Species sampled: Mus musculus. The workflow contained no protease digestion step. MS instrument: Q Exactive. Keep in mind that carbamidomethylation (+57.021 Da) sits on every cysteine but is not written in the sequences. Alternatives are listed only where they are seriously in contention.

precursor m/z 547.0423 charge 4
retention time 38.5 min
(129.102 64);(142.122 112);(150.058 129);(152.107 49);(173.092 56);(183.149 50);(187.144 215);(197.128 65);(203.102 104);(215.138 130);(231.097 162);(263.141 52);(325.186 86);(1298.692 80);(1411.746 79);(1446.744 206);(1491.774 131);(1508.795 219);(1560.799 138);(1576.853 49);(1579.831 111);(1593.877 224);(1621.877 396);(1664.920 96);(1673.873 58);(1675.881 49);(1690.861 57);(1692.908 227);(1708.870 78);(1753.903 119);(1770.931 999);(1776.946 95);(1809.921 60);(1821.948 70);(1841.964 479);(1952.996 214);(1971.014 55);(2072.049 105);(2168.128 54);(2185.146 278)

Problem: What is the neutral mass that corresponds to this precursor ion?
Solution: 2184.140 Da, i.e. (m/z − 1.00728) × 4.

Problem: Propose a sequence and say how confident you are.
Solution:
#1 LTEAPLNPKANREKMTQIM: firm, 99%

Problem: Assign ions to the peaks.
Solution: 1770.931 y15+, 1841.964 y16+, 2185.146 prec+, 187.144 a2+, 1952.996 y17-H2O+, 1446.744 y12+, 231.097 internal TE, 1560.799 y13+, 215.138 b2+, 150.058 y1+, 1753.903 y15-NH3+, 2072.049 y18+, 203.102 internal TE-CO, 1776.946 b16-H2O+, 325.186 internal PLN, 197.128 b2-H2O+, 1673.873 y14+, 1971.014 y17+, 263.141 y2+, 1675.881 b15-H2O+

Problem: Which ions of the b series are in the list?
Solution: b2.

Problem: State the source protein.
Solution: Actin, cytoplasmic 2 (Actg1, P63260), residues 105 to 123 (not unique: other genes encoding it, 6).

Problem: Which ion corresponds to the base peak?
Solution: It is y15+ at m/z 1770.931: the last 15 residues (PLNPKANREKMTQIM), charge 1+.

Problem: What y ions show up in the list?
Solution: y1, y2, y12, y13, y14, y15, y16, y17 and y18.